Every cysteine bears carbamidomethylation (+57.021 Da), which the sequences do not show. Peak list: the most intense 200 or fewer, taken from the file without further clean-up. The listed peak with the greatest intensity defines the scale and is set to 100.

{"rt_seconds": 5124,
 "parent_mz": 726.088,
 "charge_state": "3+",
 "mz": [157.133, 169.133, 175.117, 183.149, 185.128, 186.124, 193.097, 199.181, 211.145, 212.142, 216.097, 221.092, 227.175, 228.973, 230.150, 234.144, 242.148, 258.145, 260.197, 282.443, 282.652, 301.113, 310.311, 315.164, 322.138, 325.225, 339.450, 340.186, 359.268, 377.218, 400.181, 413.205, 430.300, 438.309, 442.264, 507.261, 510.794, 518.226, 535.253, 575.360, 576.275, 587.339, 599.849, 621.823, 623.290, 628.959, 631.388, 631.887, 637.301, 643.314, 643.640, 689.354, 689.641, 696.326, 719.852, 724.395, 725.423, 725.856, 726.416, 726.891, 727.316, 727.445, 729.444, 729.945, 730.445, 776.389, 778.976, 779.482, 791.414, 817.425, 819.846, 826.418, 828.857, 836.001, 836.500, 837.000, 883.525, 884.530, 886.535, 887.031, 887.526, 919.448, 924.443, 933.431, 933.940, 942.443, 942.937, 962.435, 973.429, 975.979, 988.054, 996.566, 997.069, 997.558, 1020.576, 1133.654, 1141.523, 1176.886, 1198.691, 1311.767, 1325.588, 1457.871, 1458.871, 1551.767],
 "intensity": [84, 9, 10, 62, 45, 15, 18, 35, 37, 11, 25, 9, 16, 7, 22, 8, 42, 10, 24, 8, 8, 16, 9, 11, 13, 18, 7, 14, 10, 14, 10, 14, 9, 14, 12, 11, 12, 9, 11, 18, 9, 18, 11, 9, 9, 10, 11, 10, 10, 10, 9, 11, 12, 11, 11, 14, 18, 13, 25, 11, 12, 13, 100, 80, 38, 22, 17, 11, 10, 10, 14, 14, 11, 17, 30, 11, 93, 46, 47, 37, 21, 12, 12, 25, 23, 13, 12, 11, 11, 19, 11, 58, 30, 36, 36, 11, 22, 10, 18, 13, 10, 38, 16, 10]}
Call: ALGYTNVPVKLHPEVQAVLK [0.99]
Chemical formula: C101H166N26O27 | Theoretical neutral mass: 2175.2416 Da | Explained intensity: 53% | Protein: Large ribosomal subunit protein bL9 (rplI, A0ABM5M3A5) | Position in protein: 123-142 | Taxon: Bacillus atrophaeus | Precursor neutral mass: 2175.242 Da | Stretches of unproven order: A1-L2, P8-V9, P13-Q16, L19-K20
Fragment ions: {"260.197": "y2", "359.268": "y3", "430.300": "y4", "883.525": "y8", "442.264": "y8 2+", "1020.576": "y9", "510.794": "y9 2+", "1133.654": "y10", "631.388": "y11 2+", "1457.871": "y13", "729.444": "y13 2+", "778.976": "y14 2+", "836.001": "y15 2+", "886.535": "y16 2+", "996.566": "y18 2+", "185.128": "b2", "242.148": "b3", "988.054": "y18-NH3 2+", "157.133": "a2", "193.097": "GY-CO internal", "216.097": "TN internal", "221.092": "GY internal", "315.164": "TNV internal", "322.138": "GYT internal", "325.225": "PVK internal", "438.309": "PVKL internal", "631.887": "y11 2+ iso1", "729.945": "y13 2+ iso1", "730.445": "y13 2+ iso2", "779.482": "y14 2+ iso1", "836.500": "y15 2+ iso1", "837.000": "y15 2+ iso2", "884.530": "y8 iso1", "887.031": "y16 2+ iso1", "887.526": "y16 2+ iso2", "997.069": "y18 2+ iso1", "1458.871": "y13 iso1"}

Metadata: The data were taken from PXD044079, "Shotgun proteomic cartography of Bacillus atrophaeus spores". Biological source: Bacillus atrophaeus ATCC 9372. Experimental condition: strain: ATCC 9372; material: spores; extract: SDS-PAGE single band, trypsin digest. Peptides were produced with trypsin as the protease. Instrument | Q Exactive HF.